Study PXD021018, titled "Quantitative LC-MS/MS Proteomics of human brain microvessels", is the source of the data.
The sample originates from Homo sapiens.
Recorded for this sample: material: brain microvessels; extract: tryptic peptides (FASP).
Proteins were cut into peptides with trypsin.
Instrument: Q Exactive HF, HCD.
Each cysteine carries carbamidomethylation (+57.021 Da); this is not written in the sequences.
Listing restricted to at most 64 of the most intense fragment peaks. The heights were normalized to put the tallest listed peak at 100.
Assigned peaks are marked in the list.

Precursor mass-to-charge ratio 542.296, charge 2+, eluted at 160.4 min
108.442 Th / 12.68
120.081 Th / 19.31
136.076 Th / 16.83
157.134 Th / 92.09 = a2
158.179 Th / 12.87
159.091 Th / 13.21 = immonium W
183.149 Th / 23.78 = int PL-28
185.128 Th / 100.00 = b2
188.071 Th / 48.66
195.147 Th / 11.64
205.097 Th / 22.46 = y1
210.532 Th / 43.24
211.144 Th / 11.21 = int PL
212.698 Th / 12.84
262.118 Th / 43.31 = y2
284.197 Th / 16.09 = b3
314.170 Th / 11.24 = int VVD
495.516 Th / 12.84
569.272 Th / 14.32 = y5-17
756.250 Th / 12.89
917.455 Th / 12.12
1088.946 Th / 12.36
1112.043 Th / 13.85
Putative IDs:
  AIVVDPLNGW [likely, 80%]